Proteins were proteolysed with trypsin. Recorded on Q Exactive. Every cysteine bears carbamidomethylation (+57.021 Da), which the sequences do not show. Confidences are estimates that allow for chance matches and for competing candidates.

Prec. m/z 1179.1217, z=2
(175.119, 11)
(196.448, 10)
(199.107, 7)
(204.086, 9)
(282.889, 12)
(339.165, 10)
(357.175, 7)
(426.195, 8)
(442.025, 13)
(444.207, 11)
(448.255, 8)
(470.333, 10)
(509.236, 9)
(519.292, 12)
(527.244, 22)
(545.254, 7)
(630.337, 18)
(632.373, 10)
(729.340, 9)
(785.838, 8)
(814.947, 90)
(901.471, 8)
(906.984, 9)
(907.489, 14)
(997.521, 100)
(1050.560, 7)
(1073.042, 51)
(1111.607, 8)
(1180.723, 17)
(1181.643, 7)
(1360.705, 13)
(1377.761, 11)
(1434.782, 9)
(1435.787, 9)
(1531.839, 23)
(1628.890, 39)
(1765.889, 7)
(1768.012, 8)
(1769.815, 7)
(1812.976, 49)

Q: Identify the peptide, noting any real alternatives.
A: TPSASTPSPPGPVAIPGGGVPLNMR [confident]

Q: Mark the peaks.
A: 175.119 = y_1, 199.107 = b_2, 339.165 = b_4-H2O, 357.175 = b_4, 426.195 = b_5-H2O, 444.207 = b_5, 448.255 = internal-PPGPV, 519.292 = internal-PPGPVA, 527.244 = b_6-H2O, 545.254 = b_6, 630.337 = y_5, 729.340 = b_8, 814.947 = y_17^2, 906.984 = y_19^2, 907.489 = y_19^2 isotope, 997.521 = y_10, 1181.643 = y_12, 1360.705 = b_15, 1377.761 = y_14, 1434.782 = y_15, 1435.787 = y_15 isotope, 1531.839 = y_16, 1628.890 = y_17, 1812.976 = y_19

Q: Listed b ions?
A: b2, b4, b5, b6, b8 and b15.

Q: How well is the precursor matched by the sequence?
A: Error +3.4 ppm vs. calculated m/z 1179.1177.